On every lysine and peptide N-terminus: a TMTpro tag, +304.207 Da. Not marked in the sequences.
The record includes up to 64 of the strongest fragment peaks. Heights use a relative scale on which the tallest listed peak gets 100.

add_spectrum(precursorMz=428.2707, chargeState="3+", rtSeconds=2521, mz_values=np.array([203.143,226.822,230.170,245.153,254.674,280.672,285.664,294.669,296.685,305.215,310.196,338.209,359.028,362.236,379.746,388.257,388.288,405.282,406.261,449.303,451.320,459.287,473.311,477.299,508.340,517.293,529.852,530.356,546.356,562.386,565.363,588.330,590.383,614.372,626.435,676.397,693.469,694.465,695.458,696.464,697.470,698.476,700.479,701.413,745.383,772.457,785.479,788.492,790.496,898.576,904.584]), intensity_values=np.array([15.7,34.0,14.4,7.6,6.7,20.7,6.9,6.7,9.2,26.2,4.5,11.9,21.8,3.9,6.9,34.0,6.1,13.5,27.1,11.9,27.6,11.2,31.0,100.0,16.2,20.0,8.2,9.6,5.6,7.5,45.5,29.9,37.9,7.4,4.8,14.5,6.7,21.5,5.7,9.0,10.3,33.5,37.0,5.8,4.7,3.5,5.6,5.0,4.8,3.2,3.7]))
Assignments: 451.320: y1, 508.340: y2, 254.674: y2^2, 565.363: y3, 406.261: b1, 477.299: b2, 590.383: b3, 676.397: y4-NH3, 459.287: b2-H2O, 701.413: b4-NH3, 449.303: a2, 562.386: a3, 305.215: intact tag
Proposed peptide: TALQGGK [very strong, 98%]
Modified residues: only the fixed ones
Formula: C44[13C]14H101N11[15N]4O16
Intensity explained: 41%
Bond coverage: 6 of 6
Source protein: Methyl-accepting chemotaxis protein (trg, Q6MJZ4)
Protein's organism: Bdellovibrio bacteriovorus
Order taken from the database: none

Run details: The sample originates from Bdellovibrio bacteriovorus HD100. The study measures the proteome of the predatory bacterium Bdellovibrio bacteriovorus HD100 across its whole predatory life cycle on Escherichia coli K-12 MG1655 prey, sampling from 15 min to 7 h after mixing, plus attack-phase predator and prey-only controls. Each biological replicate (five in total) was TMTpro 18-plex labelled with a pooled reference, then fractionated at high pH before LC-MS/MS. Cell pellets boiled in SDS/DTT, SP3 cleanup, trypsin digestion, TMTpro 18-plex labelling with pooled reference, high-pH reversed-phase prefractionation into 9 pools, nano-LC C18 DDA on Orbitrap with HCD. The sample: strain: HD100 and K-12 MG1655; material: cell pellet; genotype: wild type; medium: Ca/HEPES buffer. Enzyme used for proteolysis: trypsin. For these measurements the instrument was Orbitrap Fusion Lumos.